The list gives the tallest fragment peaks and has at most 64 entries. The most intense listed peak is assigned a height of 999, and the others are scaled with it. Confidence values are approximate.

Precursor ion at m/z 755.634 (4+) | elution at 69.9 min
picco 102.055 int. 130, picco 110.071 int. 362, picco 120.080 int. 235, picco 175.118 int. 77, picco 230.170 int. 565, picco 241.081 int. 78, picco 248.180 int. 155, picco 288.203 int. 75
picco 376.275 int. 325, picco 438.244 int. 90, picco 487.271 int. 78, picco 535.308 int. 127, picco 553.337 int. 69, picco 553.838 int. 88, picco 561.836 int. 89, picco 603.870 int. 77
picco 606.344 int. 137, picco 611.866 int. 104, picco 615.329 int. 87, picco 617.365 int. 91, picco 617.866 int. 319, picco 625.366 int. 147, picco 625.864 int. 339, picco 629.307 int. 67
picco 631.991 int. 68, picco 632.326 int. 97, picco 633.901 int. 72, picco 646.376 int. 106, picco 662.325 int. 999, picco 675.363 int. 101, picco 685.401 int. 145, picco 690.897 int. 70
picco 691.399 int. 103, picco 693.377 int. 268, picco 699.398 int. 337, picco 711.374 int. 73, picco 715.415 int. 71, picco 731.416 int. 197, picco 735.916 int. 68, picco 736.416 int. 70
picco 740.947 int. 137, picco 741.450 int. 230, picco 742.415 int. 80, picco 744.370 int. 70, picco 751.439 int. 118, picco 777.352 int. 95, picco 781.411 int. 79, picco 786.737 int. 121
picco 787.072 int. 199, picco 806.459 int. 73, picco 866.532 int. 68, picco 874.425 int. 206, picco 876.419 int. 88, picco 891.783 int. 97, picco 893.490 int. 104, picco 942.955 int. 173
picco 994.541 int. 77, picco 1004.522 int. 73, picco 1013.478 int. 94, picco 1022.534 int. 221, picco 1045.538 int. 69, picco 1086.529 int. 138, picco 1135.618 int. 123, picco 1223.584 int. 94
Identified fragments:
662.325  y5
230.170  tag ion
110.071  H immonium
693.377  b5
120.080  F immonium
1022.534  b8
874.425  y12²⁺
787.072  b17³⁺ M+1
942.955  y13²⁺
606.344  b4
102.055  E immonium
535.308  b3
1135.618  b9
786.737  b17³⁺
893.490  b7
675.363  b5-H2O
632.326  b13³⁺ M+1
777.352  y6
1013.478  y8
876.419  y7
742.415  y10²⁺
994.541  a8
175.118  y1
1004.522  b8-H2O
806.459  b6
631.991  b13³⁺
Call: (tmt)-GTFASLSELHC(mmts)DK(tmt)LHVDPENFR
ID confidence: 99%
Molecular formula: C127[13C]8H209N33[15N]2O39S2
Matched intensity: 51%
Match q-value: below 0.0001
Observed mass: 3018.507 Da
Order taken from the database: G1-F3, C11-D12, P18-F21

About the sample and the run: Species: Mus musculus. Experimental condition: strain: C57BL/6J; material: quadriceps muscle; extract: TiO2 phosphopeptide enrichment (acetyl-lysine flow-through); sex: female; mixed groups: young, aged, aged + Corylin, pooled reference. Protease: trypsin. Which instrument? Orbitrap Fusion Lumos.